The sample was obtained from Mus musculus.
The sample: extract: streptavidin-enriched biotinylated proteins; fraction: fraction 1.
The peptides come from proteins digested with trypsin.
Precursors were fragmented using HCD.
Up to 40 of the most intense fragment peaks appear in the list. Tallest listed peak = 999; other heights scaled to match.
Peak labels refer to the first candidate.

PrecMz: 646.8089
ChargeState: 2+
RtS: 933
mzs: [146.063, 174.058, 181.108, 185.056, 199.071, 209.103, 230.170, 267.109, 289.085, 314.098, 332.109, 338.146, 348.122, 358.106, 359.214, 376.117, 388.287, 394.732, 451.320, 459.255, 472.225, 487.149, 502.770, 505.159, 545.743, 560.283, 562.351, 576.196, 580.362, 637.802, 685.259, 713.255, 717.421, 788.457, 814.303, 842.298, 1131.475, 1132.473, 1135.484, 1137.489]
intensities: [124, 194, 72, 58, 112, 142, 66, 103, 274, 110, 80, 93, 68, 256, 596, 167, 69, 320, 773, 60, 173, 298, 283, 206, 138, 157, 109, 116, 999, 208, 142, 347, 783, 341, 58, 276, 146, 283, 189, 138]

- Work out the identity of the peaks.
  y1 +K(tmtpro) (451.320), y2 +E (580.362), y3 +H (717.421), y4 +A (788.457), y4(2+) (394.732), y5(2+) +E (459.255), y6(2+) +S (502.770), y7(2+) +D (560.283), b1 +(ac)-M (174.058), b2 +D (289.085), b3 +S (376.117), b4 +E (505.159), b5 +A (576.196), b6 +H (713.255), b7 +E (842.298), y2-H2O (562.351), b3-H2O (358.106), b4-H2O (487.149), a1 (146.063), a3 (348.122), a6 (685.259), a7 (814.303), precursor-H2O(2+) (637.802), internal AH-CO (181.108), internal AH (209.103), internal HE (267.109), internal DSE-H2O (314.098), internal DSE (332.109), internal EAH (338.146)

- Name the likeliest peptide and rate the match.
  (ac)-MDSEAHEK(tmtpro) - 99%

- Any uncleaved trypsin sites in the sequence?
  None were missed.

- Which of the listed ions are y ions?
  y1, y2, y3, y4, y5, y6 and y7.

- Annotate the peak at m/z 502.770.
  At m/z 502.770 the ion is y6(2+), which denotes the last 6 residues (SEAHEK), charge 2+.